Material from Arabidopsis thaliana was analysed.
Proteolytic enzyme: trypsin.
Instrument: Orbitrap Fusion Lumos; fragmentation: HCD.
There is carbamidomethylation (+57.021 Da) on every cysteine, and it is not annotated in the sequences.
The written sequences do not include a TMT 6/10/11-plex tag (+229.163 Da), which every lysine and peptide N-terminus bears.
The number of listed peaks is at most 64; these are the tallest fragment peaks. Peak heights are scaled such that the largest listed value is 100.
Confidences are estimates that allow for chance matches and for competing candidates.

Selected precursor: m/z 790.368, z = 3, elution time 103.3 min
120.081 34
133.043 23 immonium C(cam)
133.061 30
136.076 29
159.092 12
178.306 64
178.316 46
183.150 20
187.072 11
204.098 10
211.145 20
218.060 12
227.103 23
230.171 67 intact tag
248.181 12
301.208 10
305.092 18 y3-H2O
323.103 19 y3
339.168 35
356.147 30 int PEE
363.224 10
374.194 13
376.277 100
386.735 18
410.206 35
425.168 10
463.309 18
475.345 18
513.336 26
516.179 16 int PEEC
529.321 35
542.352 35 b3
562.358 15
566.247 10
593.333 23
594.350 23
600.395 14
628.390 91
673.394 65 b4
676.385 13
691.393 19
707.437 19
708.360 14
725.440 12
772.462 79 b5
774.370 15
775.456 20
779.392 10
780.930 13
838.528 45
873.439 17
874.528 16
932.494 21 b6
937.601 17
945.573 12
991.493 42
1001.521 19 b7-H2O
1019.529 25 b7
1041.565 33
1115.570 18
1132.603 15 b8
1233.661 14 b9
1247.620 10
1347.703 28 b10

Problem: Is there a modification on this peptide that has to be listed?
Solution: No modification to report.

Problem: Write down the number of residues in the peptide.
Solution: Its length is 19 residues.

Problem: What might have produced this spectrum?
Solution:
1. LAQMVCSLTNPEECLACGS	98%

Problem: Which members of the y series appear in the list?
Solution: y3.

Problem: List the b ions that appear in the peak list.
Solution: b3, b4, b5, b6, b7, b8, b9 and b10.